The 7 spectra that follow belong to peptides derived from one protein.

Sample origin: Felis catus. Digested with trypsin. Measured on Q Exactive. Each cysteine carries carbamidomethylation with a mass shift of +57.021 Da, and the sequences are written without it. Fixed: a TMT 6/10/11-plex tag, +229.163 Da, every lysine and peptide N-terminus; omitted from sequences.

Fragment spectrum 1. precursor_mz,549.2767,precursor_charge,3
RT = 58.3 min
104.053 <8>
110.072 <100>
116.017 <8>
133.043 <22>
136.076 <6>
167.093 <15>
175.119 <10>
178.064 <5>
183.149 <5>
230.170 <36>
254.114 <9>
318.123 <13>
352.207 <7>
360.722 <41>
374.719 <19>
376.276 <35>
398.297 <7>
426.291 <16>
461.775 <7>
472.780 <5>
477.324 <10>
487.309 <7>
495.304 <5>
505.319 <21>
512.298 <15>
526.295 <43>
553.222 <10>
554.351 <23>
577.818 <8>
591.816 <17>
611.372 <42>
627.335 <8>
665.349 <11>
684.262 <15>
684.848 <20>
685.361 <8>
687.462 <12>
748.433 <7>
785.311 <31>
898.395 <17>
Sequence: PVQGHLTMSMCR (0.99)
Peak identities:
104.053 <8> (immonium M)
110.072 <100> (immonium H)
116.017 <8> (unknown)
133.043 <22> (immonium C(cam))
136.076 <6> (unknown)
167.093 <15> (unknown)
175.119 <10> (y1)
178.064 <5> (unknown)
183.149 <5> (unknown)
230.170 <36> (whole tag)
254.114 <9> (unknown)
318.123 <13> (y2-NH3)
352.207 <7> (unknown)
360.722 <41> (unknown)
374.719 <19> (b5++)
376.276 <35> (unknown)
398.297 <7> (a2)
426.291 <16> (b2)
461.775 <7> (unknown)
472.780 <5> (b7-H2O++)
477.324 <10> (unknown)
487.309 <7> (unknown)
495.304 <5> (unknown)
505.319 <21> (unknown)
512.298 <15> (unknown)
526.295 <43> (unknown)
553.222 <10> (y4)
554.351 <23> (b3)
577.818 <8> (unknown)
591.816 <17> (unknown)
611.372 <42> (b4)
627.335 <8> (unknown)
665.349 <11> (unknown)
684.262 <15> (y5)
684.848 <20> (unknown)
685.361 <8> (unknown)
687.462 <12> (unknown)
748.433 <7> (b5)
785.311 <31> (y6)
898.395 <17> (y7)

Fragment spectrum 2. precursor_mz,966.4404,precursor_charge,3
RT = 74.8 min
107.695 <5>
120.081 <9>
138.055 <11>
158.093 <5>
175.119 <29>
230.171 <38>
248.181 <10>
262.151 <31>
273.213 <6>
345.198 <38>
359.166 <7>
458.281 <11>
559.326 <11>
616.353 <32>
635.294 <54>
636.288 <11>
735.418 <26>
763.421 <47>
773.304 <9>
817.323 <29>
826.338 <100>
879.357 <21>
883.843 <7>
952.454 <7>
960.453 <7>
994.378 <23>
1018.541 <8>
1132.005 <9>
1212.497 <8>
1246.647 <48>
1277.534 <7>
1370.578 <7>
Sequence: DLTGFPASLN[Deamidated]QREEDDEDCVNSR (0.99)
Peak identities:
107.695 <5> (unknown)
120.081 <9> (immonium F)
138.055 <11> (unknown)
158.093 <5> (y1-NH3)
175.119 <29> (y1)
230.171 <38> (whole tag)
248.181 <10> (unknown)
262.151 <31> (y2)
273.213 <6> (unknown)
345.198 <38> (b1)
359.166 <7> (y3-NH3)
458.281 <11> (b2)
559.326 <11> (b3)
616.353 <32> (b4)
635.294 <54> (y5)
636.288 <11> (unknown)
735.418 <26> (unknown)
763.421 <47> (b5)
773.304 <9> (unknown)
817.323 <29> (y13-H2O++)
826.338 <100> (y13++)
879.357 <21> (y7)
883.843 <7> (y14++)
952.454 <7> (b15++)
960.453 <7> (precursor-H2O+++)
994.378 <23> (y8)
1018.541 <8> (b8)
1132.005 <9> (b18++)
1212.497 <8> (unknown)
1246.647 <48> (b10)
1277.534 <7> (unknown)
1370.578 <7> (unknown)

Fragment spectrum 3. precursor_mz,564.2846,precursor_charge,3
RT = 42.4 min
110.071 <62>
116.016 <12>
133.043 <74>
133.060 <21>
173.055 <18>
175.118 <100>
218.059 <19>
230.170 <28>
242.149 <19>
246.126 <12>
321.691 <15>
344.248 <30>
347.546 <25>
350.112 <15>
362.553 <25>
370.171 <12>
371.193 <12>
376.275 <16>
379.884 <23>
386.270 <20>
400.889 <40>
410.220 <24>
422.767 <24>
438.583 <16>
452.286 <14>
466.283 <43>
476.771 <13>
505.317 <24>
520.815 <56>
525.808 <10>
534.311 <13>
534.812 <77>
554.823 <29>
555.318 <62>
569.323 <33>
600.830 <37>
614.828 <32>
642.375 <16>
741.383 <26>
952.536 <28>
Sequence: KQESHCICGN (0.99)
Peak identities:
110.071 <62> (immonium H)
116.016 <12> (unknown)
133.043 <74> (immonium C(cam))
133.060 <21> (y1)
173.055 <18> (y2-NH3)
175.118 <100> (unknown)
218.059 <19> (unknown)
230.170 <28> (whole tag)
242.149 <19> (unknown)
246.126 <12> (unknown)
321.691 <15> (unknown)
344.248 <30> (unknown)
347.546 <25> (unknown)
350.112 <15> (y3)
362.553 <25> (unknown)
370.171 <12> (unknown)
371.193 <12> (unknown)
376.275 <16> (unknown)
379.884 <23> (unknown)
386.270 <20> (unknown)
400.889 <40> (unknown)
410.220 <24> (unknown)
422.767 <24> (b3++)
438.583 <16> (unknown)
452.286 <14> (unknown)
466.283 <43> (b4++)
476.771 <13> (unknown)
505.317 <24> (unknown)
520.815 <56> (unknown)
525.808 <10> (b5-H2O++)
534.311 <13> (unknown)
534.812 <77> (b5++)
554.823 <29> (unknown)
555.318 <62> (unknown)
569.323 <33> (unknown)
600.830 <37> (unknown)
614.828 <32> (b6++)
642.375 <16> (unknown)
741.383 <26> (unknown)
952.536 <28> (unknown)

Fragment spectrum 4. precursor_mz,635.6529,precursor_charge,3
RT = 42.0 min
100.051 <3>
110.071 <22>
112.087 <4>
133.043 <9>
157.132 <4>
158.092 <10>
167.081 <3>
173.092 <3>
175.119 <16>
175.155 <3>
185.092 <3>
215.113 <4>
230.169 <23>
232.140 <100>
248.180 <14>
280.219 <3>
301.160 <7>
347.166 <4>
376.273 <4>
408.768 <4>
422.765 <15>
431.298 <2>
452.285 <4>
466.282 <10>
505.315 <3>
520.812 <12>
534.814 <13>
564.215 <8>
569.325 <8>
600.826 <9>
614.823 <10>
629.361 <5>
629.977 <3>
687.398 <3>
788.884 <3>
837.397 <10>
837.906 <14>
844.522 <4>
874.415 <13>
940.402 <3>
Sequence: KQESHCICGN[Deamidated]GR (0.99)
Peak identities:
100.051 <3> (unknown)
110.071 <22> (immonium H)
112.087 <4> (immonium R-NH3)
133.043 <9> (immonium C(cam))
157.132 <4> (unknown)
158.092 <10> (y1-NH3)
167.081 <3> (unknown)
173.092 <3> (unknown)
175.119 <16> (y1)
175.155 <3> (unknown)
185.092 <3> (unknown)
215.113 <4> (y2-NH3)
230.169 <23> (whole tag)
232.140 <100> (y2)
248.180 <14> (unknown)
280.219 <3> (unknown)
301.160 <7> (unknown)
347.166 <4> (y3)
376.273 <4> (unknown)
408.768 <4> (unknown)
422.765 <15> (b3++)
431.298 <2> (unknown)
452.285 <4> (unknown)
466.282 <10> (b4++)
505.315 <3> (unknown)
520.812 <12> (unknown)
534.814 <13> (b5++)
564.215 <8> (y5)
569.325 <8> (unknown)
600.826 <9> (unknown)
614.823 <10> (b6++)
629.361 <5> (unknown)
629.977 <3> (precursor-NH3+++)
687.398 <3> (unknown)
788.884 <3> (unknown)
837.397 <10> (b10++)
837.906 <14> (b10++ M+1)
844.522 <4> (b3)
874.415 <13> (unknown)
940.402 <3> (unknown)

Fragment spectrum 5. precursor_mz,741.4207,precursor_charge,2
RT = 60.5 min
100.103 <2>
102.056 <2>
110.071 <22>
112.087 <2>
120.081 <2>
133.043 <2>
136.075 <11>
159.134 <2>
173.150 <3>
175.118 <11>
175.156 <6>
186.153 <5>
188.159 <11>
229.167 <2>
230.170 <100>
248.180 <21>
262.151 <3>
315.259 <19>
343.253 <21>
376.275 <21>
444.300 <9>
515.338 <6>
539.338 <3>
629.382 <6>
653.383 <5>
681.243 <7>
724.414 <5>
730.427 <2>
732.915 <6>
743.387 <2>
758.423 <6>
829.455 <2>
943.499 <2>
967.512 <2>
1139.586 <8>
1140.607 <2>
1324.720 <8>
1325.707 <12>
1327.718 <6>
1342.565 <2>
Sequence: ITANEANYK (0.99)
Peak identities:
100.103 <2> (unknown)
102.056 <2> (immonium E)
110.071 <22> (unknown)
112.087 <2> (unknown)
120.081 <2> (unknown)
133.043 <2> (unknown)
136.075 <11> (immonium Y)
159.134 <2> (unknown)
173.150 <3> (unknown)
175.118 <11> (unknown)
175.156 <6> (unknown)
186.153 <5> (unknown)
188.159 <11> (unknown)
229.167 <2> (unknown)
230.170 <100> (whole tag)
248.180 <21> (unknown)
262.151 <3> (unknown)
315.259 <19> (a1)
343.253 <21> (b1)
376.275 <21> (y1)
444.300 <9> (b2)
515.338 <6> (b3)
539.338 <3> (y2)
629.382 <6> (b4)
653.383 <5> (y3)
681.243 <7> (unknown)
724.414 <5> (y4)
730.427 <2> (a5)
732.915 <6> (precursor-NH3++)
743.387 <2> (unknown)
758.423 <6> (b5)
829.455 <2> (b6)
943.499 <2> (b7)
967.512 <2> (y6)
1139.586 <8> (y8)
1140.607 <2> (unknown)
1324.720 <8> (unknown)
1325.707 <12> (unknown)
1327.718 <6> (unknown)
1342.565 <2> (unknown)

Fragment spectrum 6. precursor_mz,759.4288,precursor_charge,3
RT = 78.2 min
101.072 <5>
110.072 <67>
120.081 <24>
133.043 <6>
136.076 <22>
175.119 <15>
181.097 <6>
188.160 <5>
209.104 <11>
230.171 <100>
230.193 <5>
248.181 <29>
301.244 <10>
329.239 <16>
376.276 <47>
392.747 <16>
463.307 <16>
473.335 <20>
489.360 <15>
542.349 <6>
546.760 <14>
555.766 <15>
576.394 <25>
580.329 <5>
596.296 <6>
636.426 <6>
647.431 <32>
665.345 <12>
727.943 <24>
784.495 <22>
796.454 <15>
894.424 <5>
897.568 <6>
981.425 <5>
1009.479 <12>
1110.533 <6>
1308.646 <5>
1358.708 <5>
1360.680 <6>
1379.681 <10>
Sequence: GGFSSTQDTVVALHALSK (0.99)
Peak identities:
101.072 <5> (immonium Q)
110.072 <67> (immonium H)
120.081 <24> (immonium F)
133.043 <6> (unknown)
136.076 <22> (unknown)
175.119 <15> (unknown)
181.097 <6> (unknown)
188.160 <5> (unknown)
209.104 <11> (internal HA)
230.171 <100> (whole tag)
230.193 <5> (unknown)
248.181 <29> (unknown)
301.244 <10> (unknown)
329.239 <16> (unknown)
376.276 <47> (y1)
392.747 <16> (y5++)
463.307 <16> (y2)
473.335 <20> (unknown)
489.360 <15> (unknown)
542.349 <6> (unknown)
546.760 <14> (unknown)
555.766 <15> (unknown)
576.394 <25> (y3)
580.329 <5> (unknown)
596.296 <6> (unknown)
636.426 <6> (unknown)
647.431 <32> (y4)
665.345 <12> (b5)
727.943 <24> (unknown)
784.495 <22> (y5)
796.454 <15> (unknown)
894.424 <5> (unknown)
897.568 <6> (y6)
981.425 <5> (unknown)
1009.479 <12> (b8)
1110.533 <6> (b9)
1308.646 <5> (b11)
1358.708 <5> (unknown)
1360.680 <6> (unknown)
1379.681 <10> (b12)

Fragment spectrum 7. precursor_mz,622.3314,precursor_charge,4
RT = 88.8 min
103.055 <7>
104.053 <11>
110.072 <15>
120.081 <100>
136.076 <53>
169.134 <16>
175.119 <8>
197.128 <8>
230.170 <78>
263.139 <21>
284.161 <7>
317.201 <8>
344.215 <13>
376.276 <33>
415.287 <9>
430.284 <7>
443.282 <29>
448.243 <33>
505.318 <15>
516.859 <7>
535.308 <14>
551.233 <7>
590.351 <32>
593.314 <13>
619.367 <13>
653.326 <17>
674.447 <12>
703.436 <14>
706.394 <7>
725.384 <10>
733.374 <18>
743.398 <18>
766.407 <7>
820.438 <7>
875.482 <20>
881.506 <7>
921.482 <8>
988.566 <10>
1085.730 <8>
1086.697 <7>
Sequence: NVFIN[Deamidated]GIMYSPVSNTNEK (0.95)
Peak identities:
103.055 <7> (unknown)
104.053 <11> (immonium M)
110.072 <15> (unknown)
120.081 <100> (immonium F)
136.076 <53> (immonium Y)
169.134 <16> (internal PV-CO)
175.119 <8> (unknown)
197.128 <8> (internal PV)
230.170 <78> (whole tag)
263.139 <21> (unknown)
284.161 <7> (internal SPV)
317.201 <8> (unknown)
344.215 <13> (b1)
376.276 <33> (y1)
415.287 <9> (a2)
430.284 <7> (unknown)
443.282 <29> (b2)
448.243 <33> (unknown)
505.318 <15> (y2)
516.859 <7> (unknown)
535.308 <14> (unknown)
551.233 <7> (unknown)
590.351 <32> (b3)
593.314 <13> (unknown)
619.367 <13> (y3)
653.326 <17> (unknown)
674.447 <12> (unknown)
703.436 <14> (b4)
706.394 <7> (unknown)
725.384 <10> (unknown)
733.374 <18> (unknown)
743.398 <18> (unknown)
766.407 <7> (unknown)
820.438 <7> (unknown)
875.482 <20> (b6)
881.506 <7> (unknown)
921.482 <8> (y6)
988.566 <10> (b7)
1085.730 <8> (unknown)
1086.697 <7> (unknown)

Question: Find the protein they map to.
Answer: Alpha-2-macroglobulin (A2M, A0ABI7YCN6).

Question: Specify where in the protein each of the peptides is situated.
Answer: PVQGHLTMSMCR (248-259), ITANEANYK (375-383), DLTGFPASLNQREEDDEDCVNSR (615-637), NVFINGIMYSPVSNTNEK (638-655), KQESHCICGN (832-841), KQESHCICGNGR (832-843), GGFSSTQDTVVALHALSK (1236-1253).

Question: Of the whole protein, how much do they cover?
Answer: A total of 92 of 1464 residues (6%).